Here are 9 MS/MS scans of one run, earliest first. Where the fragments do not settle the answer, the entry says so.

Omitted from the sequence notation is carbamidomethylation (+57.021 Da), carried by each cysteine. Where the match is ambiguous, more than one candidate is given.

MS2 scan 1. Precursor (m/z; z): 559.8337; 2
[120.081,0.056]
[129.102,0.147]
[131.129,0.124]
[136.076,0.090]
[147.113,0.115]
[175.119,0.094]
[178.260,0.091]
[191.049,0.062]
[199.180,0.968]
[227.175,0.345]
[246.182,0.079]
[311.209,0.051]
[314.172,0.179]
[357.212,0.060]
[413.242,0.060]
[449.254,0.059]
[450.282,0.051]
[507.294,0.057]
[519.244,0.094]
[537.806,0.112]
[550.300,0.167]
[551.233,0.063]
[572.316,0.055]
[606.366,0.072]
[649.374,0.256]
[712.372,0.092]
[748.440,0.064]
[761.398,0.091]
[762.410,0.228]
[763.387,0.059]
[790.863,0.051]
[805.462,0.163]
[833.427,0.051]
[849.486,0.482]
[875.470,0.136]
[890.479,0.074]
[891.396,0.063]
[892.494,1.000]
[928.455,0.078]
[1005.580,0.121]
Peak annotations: y_8 892.494, a_2 199.180, b_2 227.175, y_5 649.374, y_4 550.300, y_7 805.462, y_1-H2O 129.102, y_8-NH3 875.470, y_9 1005.580, y_1 147.113, y_6 748.440, internal LSGV 357.212, y_3 449.254
Possible peptides:
- ILSGVVTK(+43.01)MK (fairly confident)
Mods: carbamylation on K8
Share of listed intensity explained: 58%
Order not shown by the fragments: K8-M9

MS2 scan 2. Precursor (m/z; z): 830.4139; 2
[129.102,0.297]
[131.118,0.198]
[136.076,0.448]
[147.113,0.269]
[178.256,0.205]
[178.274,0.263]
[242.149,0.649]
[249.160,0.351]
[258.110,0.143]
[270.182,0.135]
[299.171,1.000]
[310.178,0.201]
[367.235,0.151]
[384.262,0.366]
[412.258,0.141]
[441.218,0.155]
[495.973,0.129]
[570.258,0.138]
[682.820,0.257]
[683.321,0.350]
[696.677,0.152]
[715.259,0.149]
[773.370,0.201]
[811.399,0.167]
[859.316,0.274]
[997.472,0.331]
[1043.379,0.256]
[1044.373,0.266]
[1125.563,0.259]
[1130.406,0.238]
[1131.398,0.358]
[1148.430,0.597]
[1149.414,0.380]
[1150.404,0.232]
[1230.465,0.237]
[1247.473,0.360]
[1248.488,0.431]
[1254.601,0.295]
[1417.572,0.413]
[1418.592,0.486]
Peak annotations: immonium Y 136.076, a_2 249.160, y_11-NH3^2 683.321, y_8 997.472, y_1-H2O 129.102, y_10 1254.601, y_1 147.113, y_9 1125.563, y_11-H2O^2 682.820, y_2 310.178, y_12^2 773.370, y_6 811.399, y_3 441.218, y_4 570.258
Possible peptides:
- LYQEKDALQEMYK at M+1 (fairly confident)
Mods: none
Share of listed intensity explained: 31%
Protein match: 1-acyl-sn-glycerol-3-phosphate acyltransferase gamma (Agpat3, Q9D517)
Species: Mus musculus
Order not shown by the fragments: Y2-Q3, D6-A7, L8-Q9

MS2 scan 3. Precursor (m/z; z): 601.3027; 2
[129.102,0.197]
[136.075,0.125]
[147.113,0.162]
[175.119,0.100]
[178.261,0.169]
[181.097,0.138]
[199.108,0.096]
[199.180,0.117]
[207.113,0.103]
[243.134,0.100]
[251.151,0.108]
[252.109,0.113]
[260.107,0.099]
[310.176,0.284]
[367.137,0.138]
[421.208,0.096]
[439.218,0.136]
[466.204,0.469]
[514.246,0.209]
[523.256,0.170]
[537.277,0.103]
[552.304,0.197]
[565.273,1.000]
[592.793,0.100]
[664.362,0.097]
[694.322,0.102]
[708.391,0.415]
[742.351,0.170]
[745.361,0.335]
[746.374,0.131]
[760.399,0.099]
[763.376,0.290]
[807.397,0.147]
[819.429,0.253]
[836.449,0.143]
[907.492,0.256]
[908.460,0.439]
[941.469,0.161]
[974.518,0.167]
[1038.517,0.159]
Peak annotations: y_4 565.273, b_8^2 514.246, a_1 129.102, y_8^2 523.256, y_6 807.397, y_5 694.322, precursor-NH3^2 592.793, y_1 175.119
Possible peptides:
- (+43.01)-IHTLEDFQR (fairly confident)
Mods: carbamylation on the N-terminus
Share of listed intensity explained: 26%
Protein match: 3-hydroxyacyl-CoA dehydrogenase type-2 (Hsd17b10, O08756)
Species: Mus musculus
Order not shown by the fragments: H2-T3, D6-Q8

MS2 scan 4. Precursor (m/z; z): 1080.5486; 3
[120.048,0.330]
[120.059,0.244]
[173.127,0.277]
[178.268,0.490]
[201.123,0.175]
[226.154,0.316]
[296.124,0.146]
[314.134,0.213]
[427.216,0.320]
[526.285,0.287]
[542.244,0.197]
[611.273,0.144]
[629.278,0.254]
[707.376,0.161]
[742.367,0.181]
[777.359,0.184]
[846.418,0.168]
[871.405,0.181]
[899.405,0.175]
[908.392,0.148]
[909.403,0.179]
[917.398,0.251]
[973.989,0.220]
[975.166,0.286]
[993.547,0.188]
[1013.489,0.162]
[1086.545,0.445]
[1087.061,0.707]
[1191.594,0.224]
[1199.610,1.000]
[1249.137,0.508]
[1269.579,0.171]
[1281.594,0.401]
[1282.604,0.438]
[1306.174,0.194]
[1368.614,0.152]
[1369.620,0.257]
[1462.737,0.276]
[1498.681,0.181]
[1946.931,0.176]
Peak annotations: y_22^2 1199.610, y_23^2 1249.137, y_20^2 1086.545, internal PSEI 427.216, internal PSEIV 526.285, y_27^3 975.166, a_2 173.127, b_6 629.278, y_18^2 973.989, internal PSE 314.134, y_8 993.547, b_7 742.367, y_18 1946.931, b_2 201.123, y_15^2 846.418, y_5 707.376, internal PSE-H2O 296.124, b_6-H2O 611.273
Possible peptides:
- SIDPSEIVPEPKPASPGADETQGTKWNIFK at M+1 (fairly confident)
Mods: none
Share of listed intensity explained: 47%
Protein match: Low-density lipoprotein receptor-related protein 2 (Lrp2, A2ARV4)
Species: Mus musculus
Order not shown by the fragments: S1-I2, P4-E6, P9-E10, P11-K12, P13-S15, P16-Q22, G23-K25, W26-K30

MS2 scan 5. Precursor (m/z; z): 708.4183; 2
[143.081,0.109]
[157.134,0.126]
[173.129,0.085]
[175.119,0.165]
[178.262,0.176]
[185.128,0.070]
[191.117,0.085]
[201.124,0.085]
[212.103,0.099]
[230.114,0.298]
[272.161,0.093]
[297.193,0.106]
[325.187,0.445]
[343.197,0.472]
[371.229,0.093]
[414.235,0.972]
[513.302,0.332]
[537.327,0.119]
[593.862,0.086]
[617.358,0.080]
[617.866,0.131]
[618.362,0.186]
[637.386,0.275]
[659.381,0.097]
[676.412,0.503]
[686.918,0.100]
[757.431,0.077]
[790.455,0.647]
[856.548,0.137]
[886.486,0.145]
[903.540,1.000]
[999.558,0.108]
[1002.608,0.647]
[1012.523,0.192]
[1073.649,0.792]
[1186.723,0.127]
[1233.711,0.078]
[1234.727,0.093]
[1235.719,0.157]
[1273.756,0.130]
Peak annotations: y_7 903.540, b_4 414.235, y_9 1073.649, y_6 790.455, y_8 1002.608, y_5 676.412, b_3 343.197, b_3-H2O 325.187, b_5 513.302, b_2 230.114, y_11^2 637.386, y_1 175.119, y_11 1273.756, y_10 1186.723, internal LA-CO 157.134, y_9^2 537.327, b_1 143.081, b_2-H2O 212.103, y_5-NH3 659.381, internal SLA 272.161, internal SLAV 371.229, y_10^2 593.862, internal SL-CO 173.129, internal SL 201.124, internal LA 185.128
Possible peptides:
- (+43.01)-VSLAVLNPYIKR (fairly confident)
Mods: carbamylation on the N-terminus
Share of listed intensity explained: 81%
Protein match: ATP synthase peripheral stalk subunit OSCP, mitochondrial (Atp5po, Q9DB20)
Species: Mus musculus
Order not shown by the fragments: P8-K11

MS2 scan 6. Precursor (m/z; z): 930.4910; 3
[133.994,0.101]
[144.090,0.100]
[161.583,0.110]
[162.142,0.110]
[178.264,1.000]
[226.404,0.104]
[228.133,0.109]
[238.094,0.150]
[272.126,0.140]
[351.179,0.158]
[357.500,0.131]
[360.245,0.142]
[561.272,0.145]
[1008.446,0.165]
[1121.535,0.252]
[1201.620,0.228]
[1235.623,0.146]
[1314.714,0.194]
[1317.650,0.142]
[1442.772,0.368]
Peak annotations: y_14 1442.772, b_10 1121.535, y_11 1201.620, y_12 1314.714, b_9 1008.446, b_3 351.179, b_2 238.094, b_10^2 561.272, internal NI 228.133
Possible peptides:
- (+43.01)-GHLDNISNNLLIGAINIENGKANSVR (tentative)

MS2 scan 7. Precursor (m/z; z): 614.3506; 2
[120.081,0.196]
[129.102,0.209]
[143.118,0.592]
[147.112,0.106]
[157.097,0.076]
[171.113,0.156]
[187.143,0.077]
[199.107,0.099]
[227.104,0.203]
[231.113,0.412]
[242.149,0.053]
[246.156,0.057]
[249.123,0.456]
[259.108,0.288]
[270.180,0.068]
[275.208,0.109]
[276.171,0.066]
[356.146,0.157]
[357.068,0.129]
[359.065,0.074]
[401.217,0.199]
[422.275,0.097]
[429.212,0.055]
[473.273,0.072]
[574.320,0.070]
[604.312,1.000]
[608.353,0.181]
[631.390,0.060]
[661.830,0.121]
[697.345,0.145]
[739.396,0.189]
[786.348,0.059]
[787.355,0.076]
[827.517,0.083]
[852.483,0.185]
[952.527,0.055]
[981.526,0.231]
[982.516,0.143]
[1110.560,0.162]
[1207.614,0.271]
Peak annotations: a_1 129.102, b_8 852.483, y_1 147.112, b_1 157.097, y_4 473.273, y_5 574.320, b_2 270.180
Possible peptides:
- (+43.01)-LLEAAITPQTK (tentative)

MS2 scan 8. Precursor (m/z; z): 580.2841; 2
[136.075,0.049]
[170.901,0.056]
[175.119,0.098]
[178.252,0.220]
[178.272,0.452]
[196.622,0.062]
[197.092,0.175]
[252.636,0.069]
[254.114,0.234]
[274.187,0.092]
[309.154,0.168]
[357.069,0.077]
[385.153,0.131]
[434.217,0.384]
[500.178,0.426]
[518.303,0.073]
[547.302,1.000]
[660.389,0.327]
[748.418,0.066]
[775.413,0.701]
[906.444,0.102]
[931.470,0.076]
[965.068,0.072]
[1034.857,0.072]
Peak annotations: y_4 547.302, y_6 775.413, b_5 500.178, y_3 434.217, y_5 660.389, b_3 254.114, b_2 197.092, b_4 385.153, y_7 906.444, y_1 175.119, y_2 274.187
Possible peptides:
- VN(-17.03)GMDILCVR (leaning)

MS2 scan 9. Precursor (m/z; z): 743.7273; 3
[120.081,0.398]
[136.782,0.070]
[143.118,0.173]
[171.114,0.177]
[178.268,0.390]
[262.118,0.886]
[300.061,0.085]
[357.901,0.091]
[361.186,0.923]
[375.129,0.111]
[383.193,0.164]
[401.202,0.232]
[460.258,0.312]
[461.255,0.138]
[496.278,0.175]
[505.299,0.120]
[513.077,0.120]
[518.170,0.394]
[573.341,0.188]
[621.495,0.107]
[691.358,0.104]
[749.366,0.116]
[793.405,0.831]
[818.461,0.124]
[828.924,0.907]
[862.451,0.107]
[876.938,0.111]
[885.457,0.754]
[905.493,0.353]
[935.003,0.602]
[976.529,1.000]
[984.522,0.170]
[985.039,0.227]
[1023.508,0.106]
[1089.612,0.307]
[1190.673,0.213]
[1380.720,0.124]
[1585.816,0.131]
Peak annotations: b_3 361.186, y_14^2 828.924, b_2 262.118, y_13^2 793.405, y_15^2 885.457, y_16^2 935.003, immonium F 120.081, b_4 460.258, b_5 573.341, y_17^2 984.522, y_13 1585.816, y_15-NH3^2 876.938
Possible peptides:
- (+43.01)-AFVVLAPEFLSHDRDQLTK (doubtful)

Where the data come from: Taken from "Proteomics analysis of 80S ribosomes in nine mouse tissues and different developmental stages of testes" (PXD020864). Taxonomy: Mus musculus. The study profiles the protein composition of 80S monosomes purified from nine adult mouse tissues to look for tissue-specific ribosome heterogeneity. It also profiles testes at 1, 2, 3 and 4 weeks after birth to follow ribosome composition during testis development. The sample: material: kidney; time: adult; extract: 80S ribosome (monosome) proteins. The digesting enzyme was trypsin. How were the spectra acquired? On Orbitrap Fusion Lumos, using HCD.